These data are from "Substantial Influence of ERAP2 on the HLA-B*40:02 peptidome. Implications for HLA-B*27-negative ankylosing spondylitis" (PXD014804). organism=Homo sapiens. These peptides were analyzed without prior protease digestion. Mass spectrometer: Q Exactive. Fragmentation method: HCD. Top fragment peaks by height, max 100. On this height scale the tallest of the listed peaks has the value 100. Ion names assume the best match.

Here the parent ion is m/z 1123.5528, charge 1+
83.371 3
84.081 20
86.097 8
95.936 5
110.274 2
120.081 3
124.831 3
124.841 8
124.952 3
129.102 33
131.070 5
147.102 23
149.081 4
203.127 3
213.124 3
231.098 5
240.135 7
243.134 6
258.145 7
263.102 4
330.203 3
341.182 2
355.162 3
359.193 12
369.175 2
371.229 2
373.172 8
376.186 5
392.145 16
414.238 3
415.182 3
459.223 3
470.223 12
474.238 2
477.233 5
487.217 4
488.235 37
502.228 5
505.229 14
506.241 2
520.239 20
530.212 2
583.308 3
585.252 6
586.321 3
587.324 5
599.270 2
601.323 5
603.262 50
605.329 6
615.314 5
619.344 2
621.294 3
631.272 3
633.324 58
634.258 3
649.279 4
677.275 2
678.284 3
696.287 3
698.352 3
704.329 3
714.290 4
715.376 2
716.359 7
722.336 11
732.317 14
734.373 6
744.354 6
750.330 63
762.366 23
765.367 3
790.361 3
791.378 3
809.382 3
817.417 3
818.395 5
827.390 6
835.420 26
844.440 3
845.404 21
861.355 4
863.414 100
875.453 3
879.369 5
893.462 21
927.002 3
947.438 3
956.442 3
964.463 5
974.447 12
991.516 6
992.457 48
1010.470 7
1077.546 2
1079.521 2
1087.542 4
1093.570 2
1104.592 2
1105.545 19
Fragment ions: 765.367 is y6; 893.462 is y7 +K; 231.098 is b2 +TE; 359.193 is b3 +K; 488.235 is b4 +E; 603.262 is b5 +D; 750.330 is b6 +F; 863.414 is b7 +I; 992.457 is b8 +E; 243.134 is y2-18; 875.453 is y7-18; 470.223 is b4-18; 585.252 is b5-18; 732.317 is b6-18; 845.404 is b7-18; 974.447 is b8-18; 722.336 is a6; 835.420 is a7; 964.463 is a8; 1105.545 is precursor-18; 240.135 is internal EK-18; 258.145 is internal EK; 263.102 is internal DF; 355.162 is internal KED-18; 373.172 is internal KED; 376.186 is internal DFI; 392.145 is internal EDF; 505.229 is internal EDFI; 520.239 is internal KEDF; 84.081 is immonium K-17; 86.097 is immonium L/I; 120.081 is immonium F
Possible peptides:
1. TEKEDFIEL | 99%
PTMs: none
Formula: C50H78N10O19
Error: +0.9 ppm
Matched intensity: 62%
Bond coverage: 7 of 8
Protein: Glucocorticoid receptor (NR3C1, P04150)
Residues: 278-286
Precursor neutral mass: 1122.546 Da